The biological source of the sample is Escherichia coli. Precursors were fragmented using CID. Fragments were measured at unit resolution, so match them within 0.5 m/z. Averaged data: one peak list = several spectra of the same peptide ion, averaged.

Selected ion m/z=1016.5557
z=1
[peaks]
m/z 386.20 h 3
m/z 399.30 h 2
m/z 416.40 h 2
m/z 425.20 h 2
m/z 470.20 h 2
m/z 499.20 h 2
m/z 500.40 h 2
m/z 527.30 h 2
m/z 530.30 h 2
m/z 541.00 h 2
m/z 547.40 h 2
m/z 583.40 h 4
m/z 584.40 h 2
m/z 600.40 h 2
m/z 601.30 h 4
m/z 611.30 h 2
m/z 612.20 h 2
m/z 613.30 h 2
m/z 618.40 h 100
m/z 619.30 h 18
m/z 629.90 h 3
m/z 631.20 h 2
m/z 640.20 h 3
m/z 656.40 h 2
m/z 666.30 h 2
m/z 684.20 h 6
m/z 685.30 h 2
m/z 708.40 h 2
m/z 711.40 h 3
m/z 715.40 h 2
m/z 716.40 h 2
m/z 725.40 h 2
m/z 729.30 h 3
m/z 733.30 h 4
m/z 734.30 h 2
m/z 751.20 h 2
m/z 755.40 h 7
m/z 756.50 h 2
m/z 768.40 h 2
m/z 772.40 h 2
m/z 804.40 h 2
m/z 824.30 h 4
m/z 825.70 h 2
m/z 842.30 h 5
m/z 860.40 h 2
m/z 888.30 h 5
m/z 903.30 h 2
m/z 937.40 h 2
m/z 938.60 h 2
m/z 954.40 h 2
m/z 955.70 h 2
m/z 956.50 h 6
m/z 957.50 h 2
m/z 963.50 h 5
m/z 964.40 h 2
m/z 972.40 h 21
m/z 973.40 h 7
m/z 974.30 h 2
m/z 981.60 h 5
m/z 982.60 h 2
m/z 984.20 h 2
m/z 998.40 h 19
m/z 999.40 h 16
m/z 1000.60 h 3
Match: IVADAMGALR (confidence 99%)
Mods: none | Chemical formula: C43H77N13O13S | Theoretical neutral mass: 1015.5485 Da
Peaks accounted for: y6 618.40, y6+i 619.30, prec-H2O 998.40